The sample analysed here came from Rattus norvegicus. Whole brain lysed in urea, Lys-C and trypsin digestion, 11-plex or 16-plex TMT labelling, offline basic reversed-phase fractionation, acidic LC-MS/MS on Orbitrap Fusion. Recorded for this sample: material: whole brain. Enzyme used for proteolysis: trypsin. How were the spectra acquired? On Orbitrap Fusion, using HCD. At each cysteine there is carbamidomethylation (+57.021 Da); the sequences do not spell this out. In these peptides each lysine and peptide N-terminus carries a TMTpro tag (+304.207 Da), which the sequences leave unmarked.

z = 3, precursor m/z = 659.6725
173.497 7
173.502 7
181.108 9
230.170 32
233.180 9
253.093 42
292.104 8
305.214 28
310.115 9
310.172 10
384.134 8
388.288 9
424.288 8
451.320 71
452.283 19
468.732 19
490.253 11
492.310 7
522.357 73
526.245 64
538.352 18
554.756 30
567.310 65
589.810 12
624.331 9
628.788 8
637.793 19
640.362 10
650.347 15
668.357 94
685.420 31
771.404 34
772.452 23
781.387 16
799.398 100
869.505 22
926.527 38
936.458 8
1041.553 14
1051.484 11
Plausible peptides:
1. FDTMHDGPSYAK (almost certain, 99%)
Error: -0.1 ppm; Protein: Neurabin-1 (Ppp1r9a, O35867); Protein positions: 127-138; Protein's organism: Rattus norvegicus; Measured neutral mass: 1975.996 Da
Assigned peaks:
173.497 7 unassigned
173.502 7 unassigned
181.108 9 unassigned
230.170 32 unassigned
233.180 9 unassigned
253.093 42 HD internal
292.104 8 unassigned
305.214 28 intact tag
310.115 9 HDG internal
310.172 10 unassigned
384.134 8 MHD internal
388.288 9 unassigned
424.288 8 a1
451.320 71 y1
452.283 19 b1
468.732 19 b5^2
490.253 11 unassigned
492.310 7 unassigned
522.357 73 y2
526.245 64 b6^2
538.352 18 unassigned
554.756 30 b7^2
567.310 65 b2
589.810 12 y8^2
624.331 9 unassigned
628.788 8 unassigned
637.793 19 b9-18^2
640.362 10 a3
650.347 15 b3-18
668.357 94 b3
685.420 31 y3
771.404 34 a4
772.452 23 y4
781.387 16 b4-18
799.398 100 b4
869.505 22 y5
926.527 38 y6
936.458 8 b5
1041.553 14 y7
1051.484 11 b6